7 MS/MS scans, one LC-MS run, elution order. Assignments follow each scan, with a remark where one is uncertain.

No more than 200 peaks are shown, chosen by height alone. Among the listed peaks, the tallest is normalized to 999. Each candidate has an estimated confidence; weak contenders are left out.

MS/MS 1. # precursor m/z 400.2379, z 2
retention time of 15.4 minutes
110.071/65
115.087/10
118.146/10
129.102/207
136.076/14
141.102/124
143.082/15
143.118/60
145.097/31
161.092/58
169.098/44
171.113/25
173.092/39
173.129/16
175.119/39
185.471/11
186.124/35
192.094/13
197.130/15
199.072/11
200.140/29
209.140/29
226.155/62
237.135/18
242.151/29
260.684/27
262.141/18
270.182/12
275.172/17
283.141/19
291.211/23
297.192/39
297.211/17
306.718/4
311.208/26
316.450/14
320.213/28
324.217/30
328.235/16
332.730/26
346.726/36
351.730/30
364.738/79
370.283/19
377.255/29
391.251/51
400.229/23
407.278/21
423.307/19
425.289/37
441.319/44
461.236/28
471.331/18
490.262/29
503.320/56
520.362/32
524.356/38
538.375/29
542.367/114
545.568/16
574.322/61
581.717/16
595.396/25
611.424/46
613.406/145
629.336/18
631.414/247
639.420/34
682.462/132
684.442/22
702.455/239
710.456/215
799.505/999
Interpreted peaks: no assignments
Best candidate: no peptide assigned

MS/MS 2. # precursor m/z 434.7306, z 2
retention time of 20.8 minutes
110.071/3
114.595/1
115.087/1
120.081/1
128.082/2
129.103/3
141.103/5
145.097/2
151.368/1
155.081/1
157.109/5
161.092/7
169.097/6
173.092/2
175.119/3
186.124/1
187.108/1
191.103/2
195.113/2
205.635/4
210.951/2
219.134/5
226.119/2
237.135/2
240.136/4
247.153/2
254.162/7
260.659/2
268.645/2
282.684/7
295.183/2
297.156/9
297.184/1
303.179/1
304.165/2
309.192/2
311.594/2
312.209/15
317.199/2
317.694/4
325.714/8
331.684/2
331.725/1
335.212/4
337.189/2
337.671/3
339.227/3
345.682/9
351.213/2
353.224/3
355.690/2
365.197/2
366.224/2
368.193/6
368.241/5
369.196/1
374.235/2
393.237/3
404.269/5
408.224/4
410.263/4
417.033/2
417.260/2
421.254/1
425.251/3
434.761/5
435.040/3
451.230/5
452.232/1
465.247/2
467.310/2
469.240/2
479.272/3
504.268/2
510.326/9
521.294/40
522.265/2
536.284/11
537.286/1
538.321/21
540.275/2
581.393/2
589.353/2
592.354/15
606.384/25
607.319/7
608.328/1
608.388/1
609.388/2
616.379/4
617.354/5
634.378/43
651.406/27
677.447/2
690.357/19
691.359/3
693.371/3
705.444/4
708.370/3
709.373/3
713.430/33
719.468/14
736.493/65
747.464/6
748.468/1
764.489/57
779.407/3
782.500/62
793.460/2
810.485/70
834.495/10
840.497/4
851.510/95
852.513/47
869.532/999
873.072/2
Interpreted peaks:
| m/z | ion |
|---|---|
| 161.092 | y2 +AA |
| 169.097 | b2 +AP |
| 240.136 | b3 +A |
| 337.189 | b4 +P |
| 408.224 | b5 +A |
| 536.284 | b6 +Q |
| 607.319 | b7 +A |
| 708.370 | b8 +T |
| 779.407 | b9 +A |
| 690.357 | b8-H2O |
| 141.103 | a2 |
| 309.192 | a4 |
| 537.286 | b6 iso1 |
| 608.328 | b7 iso1 |
| 691.359 | b8-H2O iso1 |
| 709.373 | b8 iso1 |
Best candidate: APAPAQATAA - uncertain

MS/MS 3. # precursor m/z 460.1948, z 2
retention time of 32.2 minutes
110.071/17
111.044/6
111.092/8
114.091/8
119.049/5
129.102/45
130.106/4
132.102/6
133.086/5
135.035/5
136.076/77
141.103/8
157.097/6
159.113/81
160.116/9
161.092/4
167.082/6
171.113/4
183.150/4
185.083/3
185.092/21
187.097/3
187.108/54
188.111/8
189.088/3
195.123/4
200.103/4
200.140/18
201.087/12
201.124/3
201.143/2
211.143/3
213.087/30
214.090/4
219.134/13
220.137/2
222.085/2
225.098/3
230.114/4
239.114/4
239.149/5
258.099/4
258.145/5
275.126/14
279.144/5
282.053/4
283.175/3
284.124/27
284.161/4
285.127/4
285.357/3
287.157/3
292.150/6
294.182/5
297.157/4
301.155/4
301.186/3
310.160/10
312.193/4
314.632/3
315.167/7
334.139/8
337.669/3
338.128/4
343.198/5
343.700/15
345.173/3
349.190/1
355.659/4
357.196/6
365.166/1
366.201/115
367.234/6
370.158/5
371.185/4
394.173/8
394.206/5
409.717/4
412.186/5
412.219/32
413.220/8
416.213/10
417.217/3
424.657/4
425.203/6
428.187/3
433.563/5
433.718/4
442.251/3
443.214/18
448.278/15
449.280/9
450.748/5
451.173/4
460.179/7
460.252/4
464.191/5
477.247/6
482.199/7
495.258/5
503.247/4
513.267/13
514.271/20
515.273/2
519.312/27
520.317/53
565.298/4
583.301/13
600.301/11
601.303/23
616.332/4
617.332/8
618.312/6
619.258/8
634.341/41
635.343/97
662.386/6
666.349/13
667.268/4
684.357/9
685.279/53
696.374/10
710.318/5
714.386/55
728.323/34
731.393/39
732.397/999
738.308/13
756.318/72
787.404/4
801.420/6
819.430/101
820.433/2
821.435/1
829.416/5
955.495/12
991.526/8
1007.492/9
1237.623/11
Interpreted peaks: no assignments
Best candidate: not identified
Seems to contain ions of: VSPDAKTSL [z=2] - y1 132.102, b2 187.108, y2 219.134, b3 284.161, y4 448.278, y5 519.312, y6 634.341, y7 731.393

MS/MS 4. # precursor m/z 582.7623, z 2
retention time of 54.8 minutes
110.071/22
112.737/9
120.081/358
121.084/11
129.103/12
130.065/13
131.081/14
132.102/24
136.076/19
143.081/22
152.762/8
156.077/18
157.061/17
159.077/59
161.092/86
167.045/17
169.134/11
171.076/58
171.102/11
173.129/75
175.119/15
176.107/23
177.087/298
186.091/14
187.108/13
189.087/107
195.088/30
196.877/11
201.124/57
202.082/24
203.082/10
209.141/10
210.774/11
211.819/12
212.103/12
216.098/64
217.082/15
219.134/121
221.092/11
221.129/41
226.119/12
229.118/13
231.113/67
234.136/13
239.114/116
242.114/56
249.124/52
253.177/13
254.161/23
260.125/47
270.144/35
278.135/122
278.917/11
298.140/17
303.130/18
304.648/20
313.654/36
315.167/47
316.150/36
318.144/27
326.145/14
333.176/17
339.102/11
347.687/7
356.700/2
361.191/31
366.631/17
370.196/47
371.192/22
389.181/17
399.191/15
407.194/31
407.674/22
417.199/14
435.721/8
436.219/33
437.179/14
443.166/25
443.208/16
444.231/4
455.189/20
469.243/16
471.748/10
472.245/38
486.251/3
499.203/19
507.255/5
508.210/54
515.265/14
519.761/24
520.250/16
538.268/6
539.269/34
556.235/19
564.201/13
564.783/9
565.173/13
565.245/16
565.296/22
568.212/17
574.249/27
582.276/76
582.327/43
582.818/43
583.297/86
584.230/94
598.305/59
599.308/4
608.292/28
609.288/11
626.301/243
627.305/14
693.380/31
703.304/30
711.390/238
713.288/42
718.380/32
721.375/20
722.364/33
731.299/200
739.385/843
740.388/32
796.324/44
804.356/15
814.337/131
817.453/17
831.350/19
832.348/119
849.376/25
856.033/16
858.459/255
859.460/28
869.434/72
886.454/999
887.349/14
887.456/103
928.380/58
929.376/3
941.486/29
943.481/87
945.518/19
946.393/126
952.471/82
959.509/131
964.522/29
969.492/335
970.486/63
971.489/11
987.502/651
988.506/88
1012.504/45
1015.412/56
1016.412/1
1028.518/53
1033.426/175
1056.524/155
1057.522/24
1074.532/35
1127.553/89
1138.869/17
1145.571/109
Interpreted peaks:
| m/z | ion |
|---|---|
| 132.102 | y1 +L |
| 219.134 | y2 +S |
| 333.176 | y3 +N |
| 239.114 | b2 +TH |
| 326.145 | b3 +S |
| 455.189 | b4 +E |
| 731.299 | b6 +EF |
| 832.348 | b7 +T |
| 946.393 | b8 +N |
| 1033.426 | b9 +S |
| 201.124 | y2-H2O |
| 315.167 | y3-H2O |
| 316.150 | y3-NH3 |
| 417.199 | y4-NH3 |
| 437.179 | b4-H2O |
| 713.288 | b6-H2O |
| 814.337 | b7-H2O |
| 407.674 | b7-H2O(2+) |
| 928.380 | b8-H2O |
| 1015.412 | b9-H2O |
| 508.210 | b9-H2O(2+) |
| 703.304 | a6 |
| 804.356 | a7 |
| 574.249 | prec-NH3(2+) |
| 303.130 | internal TNS |
| 110.071 | immonium H |
| 120.081 | immonium F |
| 121.084 | immonium F iso1 |
| 929.376 | b8-H2O iso1 |
| 1016.412 | b9-H2O iso1 |
Best candidate: THSEEFTNSL - secure

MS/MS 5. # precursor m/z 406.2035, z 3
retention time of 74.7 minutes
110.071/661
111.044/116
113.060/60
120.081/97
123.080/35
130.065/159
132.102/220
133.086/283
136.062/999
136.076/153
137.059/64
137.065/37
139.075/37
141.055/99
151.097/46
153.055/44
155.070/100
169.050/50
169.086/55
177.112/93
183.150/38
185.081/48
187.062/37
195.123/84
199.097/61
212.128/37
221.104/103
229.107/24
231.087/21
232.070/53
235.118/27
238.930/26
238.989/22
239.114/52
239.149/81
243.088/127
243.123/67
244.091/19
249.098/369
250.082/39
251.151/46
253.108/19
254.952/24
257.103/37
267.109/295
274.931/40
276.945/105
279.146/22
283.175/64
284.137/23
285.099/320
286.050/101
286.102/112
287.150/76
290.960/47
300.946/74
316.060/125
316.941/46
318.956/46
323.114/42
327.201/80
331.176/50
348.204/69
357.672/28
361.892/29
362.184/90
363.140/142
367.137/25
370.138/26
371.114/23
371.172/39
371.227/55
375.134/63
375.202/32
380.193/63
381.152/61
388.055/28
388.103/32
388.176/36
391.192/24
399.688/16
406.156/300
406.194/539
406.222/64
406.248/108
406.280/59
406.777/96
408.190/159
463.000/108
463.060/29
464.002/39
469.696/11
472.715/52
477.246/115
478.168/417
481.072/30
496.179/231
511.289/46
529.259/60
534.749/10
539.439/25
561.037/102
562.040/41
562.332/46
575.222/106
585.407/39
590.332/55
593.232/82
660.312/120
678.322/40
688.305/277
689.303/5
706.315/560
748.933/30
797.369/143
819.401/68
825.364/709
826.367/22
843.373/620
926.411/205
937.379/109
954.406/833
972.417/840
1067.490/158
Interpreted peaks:
| m/z | ion |
|---|---|
| 132.102 | y1 +L |
| 511.289 | y4 +HEL |
| 267.109 | b2 +EH |
| 381.152 | b3 +N |
| 496.179 | b4 +D |
| 593.232 | b5 +P |
| 706.315 | b6 +I |
| 843.373 | b7 +H |
| 972.417 | b8 +E |
| 249.098 | b2-H2O |
| 363.140 | b3-H2O |
| 478.168 | b4-H2O |
| 575.222 | b5-H2O |
| 688.305 | b6-H2O |
| 825.364 | b7-H2O |
| 954.406 | b8-H2O |
| 1067.490 | b9-H2O |
| 239.114 | a2 |
| 678.322 | a6 |
| 251.151 | internal IH |
| 348.204 | internal PIH |
| 362.184 | internal IHE-H2O |
| 367.137 | internal HND |
| 380.193 | internal IHE |
| 477.246 | internal PIHE |
| 590.332 | internal PIHEL |
| 110.071 | immonium H |
| 689.303 | b6-H2O iso1 |
| 826.367 | b7-H2O iso1 |
Best candidate: EHNDPIHELL - secure

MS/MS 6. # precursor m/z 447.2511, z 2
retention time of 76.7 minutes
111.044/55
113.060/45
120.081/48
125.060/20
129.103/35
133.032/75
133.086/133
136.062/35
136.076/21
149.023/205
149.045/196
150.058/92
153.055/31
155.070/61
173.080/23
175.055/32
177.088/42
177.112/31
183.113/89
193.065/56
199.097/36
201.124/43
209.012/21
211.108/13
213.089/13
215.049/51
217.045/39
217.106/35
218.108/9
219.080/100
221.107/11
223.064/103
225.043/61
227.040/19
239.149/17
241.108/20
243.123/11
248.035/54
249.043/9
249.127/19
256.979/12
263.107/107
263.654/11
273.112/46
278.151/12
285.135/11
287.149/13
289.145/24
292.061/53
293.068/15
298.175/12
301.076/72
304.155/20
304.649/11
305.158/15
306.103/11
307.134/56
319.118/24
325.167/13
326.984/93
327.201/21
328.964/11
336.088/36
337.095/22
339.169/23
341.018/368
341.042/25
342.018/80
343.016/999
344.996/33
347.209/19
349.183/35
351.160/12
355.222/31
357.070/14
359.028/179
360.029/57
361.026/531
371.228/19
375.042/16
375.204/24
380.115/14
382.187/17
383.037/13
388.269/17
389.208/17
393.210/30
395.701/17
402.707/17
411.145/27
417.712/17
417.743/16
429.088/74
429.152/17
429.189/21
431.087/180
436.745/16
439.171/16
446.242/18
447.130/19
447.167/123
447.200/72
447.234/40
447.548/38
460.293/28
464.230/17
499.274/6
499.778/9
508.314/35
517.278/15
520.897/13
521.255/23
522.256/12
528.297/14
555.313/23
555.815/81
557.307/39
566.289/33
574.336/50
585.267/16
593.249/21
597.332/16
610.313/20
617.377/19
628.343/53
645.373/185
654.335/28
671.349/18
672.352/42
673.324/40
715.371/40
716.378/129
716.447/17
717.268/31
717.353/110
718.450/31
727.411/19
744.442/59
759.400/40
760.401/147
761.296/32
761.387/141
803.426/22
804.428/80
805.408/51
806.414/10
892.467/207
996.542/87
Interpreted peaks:
| m/z | ion |
|---|---|
| 150.058 | y1 +M |
| 249.127 | y2 +V |
| 347.209 | b3 +KAF |
| 460.293 | b4 +L |
| 574.336 | b5 +N |
| 645.373 | b6 +A |
| 744.442 | b7 +V |
| 183.113 | b2-NH3 |
| 557.307 | b5-NH3 |
| 628.343 | b6-NH3 |
| 727.411 | b7-NH3 |
| 617.377 | a6 |
| 716.447 | a7 |
| 120.081 | immonium F |
Best candidate: KAFLNAVM - probable

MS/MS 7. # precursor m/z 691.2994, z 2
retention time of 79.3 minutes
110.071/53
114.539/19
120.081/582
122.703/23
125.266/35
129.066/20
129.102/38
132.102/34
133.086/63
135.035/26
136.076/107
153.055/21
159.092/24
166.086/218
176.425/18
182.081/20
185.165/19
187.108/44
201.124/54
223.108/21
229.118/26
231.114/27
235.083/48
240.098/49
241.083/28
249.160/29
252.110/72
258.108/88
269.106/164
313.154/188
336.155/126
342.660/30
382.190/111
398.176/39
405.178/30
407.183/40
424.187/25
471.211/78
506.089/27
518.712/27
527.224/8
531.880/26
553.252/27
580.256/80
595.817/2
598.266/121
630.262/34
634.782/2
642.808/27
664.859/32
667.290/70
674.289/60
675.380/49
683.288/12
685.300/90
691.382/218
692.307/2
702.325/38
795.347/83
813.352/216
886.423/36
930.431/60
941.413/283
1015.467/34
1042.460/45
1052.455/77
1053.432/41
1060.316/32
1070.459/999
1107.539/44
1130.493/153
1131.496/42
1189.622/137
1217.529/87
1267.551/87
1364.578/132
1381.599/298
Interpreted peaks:
| m/z | ion |
|---|---|
| 166.086 | y1 +F |
| 886.423 | y6 |
| 1015.467 | y7 +E |
| 1130.493 | y8 +D |
| 1267.551 | y9 +H |
| 252.110 | b2 +NH |
| 527.224 | b8(2+) |
| 235.083 | b2-NH3 |
| 518.712 | b8-NH3(2+) |
| 1381.599 | prec |
| 110.071 | immonium H |
| 120.081 | immonium F |
| 136.076 | immonium Y |
| 159.092 | immonium W |
| 1131.496 | y8 iso1 |
Best candidate: NHDETWRNYF - probable
Probable co-eluting peptide: MHISESQQEFF [z=2] - b2 269.106, y2 313.154, b3 382.190, b5 598.266, b6 685.300, b7 813.352, b8 941.413, b9 1070.459, b10 1217.529

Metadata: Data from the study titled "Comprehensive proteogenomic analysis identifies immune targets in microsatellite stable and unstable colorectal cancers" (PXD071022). Source species: Homo sapiens. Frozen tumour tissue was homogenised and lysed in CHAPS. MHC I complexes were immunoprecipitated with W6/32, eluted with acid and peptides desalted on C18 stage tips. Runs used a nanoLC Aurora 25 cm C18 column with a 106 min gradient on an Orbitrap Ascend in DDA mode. Conditions of this sample: material: primary tumor tissue (colon); clinical group: colorectal adenocarcinoma; extract: HLA class I peptides (W6/32 immunoprecipitation). Was there a digestion step? No, the peptides were measured without protease treatment. Instrument = Orbitrap Ascend.